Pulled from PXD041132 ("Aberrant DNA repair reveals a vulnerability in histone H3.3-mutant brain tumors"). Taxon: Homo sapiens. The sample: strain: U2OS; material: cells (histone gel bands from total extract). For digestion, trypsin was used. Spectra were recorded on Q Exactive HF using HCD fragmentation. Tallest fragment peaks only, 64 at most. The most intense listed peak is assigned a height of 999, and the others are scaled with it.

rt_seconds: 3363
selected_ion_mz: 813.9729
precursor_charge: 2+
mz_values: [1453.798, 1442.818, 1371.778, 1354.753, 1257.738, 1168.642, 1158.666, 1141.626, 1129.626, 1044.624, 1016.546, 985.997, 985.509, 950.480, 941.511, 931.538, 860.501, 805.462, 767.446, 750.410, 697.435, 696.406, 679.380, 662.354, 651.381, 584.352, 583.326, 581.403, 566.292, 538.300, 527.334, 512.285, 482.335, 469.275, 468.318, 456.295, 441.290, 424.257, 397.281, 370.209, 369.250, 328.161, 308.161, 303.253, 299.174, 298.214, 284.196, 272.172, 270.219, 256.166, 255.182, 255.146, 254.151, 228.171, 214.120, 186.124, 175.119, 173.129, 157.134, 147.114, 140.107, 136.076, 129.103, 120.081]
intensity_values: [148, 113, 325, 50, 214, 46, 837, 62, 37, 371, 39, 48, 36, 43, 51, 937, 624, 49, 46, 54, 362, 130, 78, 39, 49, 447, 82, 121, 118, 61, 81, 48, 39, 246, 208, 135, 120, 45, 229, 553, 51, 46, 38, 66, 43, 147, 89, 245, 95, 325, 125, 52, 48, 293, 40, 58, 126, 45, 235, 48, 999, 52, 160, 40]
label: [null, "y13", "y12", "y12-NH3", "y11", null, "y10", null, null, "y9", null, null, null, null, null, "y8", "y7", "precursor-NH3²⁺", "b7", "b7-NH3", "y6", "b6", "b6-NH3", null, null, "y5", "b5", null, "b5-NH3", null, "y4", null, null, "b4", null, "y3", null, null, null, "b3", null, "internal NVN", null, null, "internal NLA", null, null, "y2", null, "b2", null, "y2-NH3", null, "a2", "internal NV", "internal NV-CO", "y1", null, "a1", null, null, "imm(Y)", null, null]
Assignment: K(prop)ANVNLAYLGAK(prop)PR (confidence 90%)
Modifications: propionylation on K1 and propionylation on K12 | Formula: C74H123N21O20 | Error: +3.6 ppm | Intensity explained: 68% | Cleavages seen: 13 of 13 | Neutral mass: 1625.931 Da